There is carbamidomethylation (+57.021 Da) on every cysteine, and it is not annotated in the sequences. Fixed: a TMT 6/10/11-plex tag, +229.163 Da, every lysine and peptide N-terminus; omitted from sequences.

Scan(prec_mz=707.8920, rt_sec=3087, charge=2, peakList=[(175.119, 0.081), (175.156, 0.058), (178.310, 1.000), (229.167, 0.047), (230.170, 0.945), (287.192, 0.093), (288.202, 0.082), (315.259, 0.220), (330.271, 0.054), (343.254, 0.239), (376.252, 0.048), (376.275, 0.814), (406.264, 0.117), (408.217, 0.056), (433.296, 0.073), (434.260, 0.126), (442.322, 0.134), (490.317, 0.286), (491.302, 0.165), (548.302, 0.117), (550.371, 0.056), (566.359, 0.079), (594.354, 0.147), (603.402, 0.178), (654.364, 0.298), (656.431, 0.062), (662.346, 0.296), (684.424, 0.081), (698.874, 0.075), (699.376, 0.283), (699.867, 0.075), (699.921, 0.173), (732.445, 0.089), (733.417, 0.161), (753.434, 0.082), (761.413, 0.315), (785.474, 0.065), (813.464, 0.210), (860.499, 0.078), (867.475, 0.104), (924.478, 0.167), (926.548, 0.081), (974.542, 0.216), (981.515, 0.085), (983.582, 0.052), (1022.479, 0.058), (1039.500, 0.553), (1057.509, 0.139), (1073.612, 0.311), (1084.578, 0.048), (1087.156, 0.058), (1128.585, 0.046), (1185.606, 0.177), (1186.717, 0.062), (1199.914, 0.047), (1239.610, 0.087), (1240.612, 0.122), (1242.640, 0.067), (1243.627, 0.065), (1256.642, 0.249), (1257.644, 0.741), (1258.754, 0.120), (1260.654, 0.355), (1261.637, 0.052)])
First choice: GFNNVYDK
Confidence: 0.99
Modified residues: only the fixed ones; Error: +2.6 ppm; Intensity explained: 42%; Cleavages seen: 7 of 7; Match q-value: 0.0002; Precursor neutral mass: 1413.769 Da
Assignments:
- y1+ +K, 376.275
- y2+ +D, 491.302
- y3+ +Y, 654.364
- y4+ +V, 753.434
- y5+ +N, 867.475
- y6+ +N, 981.515
- y7+ +F, 1128.585
- b1+ +G, 287.192
- b2+ +F, 434.260
- b3+ +N, 548.302
- b4+ +N, 662.346
- b5+ +V, 761.413
- b6+ +Y, 924.478
- b7+ +D, 1039.500
- b7-NH3+, 1022.479
- a2+, 406.264
- a5+, 733.417
- prec-NH3++, 699.376
- tag ion, 230.170
Further peaks fit a co-eluting peptide: IVNQELGGK, charge 2, m/z 708.44; its peaks: y2+ 433.296, b2+ 442.322, y3+ 490.317, y4+ 603.402, b4+ 684.424, y5+ 732.445, b5+ 813.464, y6+ 860.499, b6+ 926.548, y7+ 974.542, y8+ 1073.612

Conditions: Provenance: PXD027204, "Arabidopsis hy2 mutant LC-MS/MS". The analysed material came from Arabidopsis thaliana. The protein sample was treated with trypsin for digestion. Peptides were fragmented with HCD and the spectra were recorded on Orbitrap Fusion Lumos.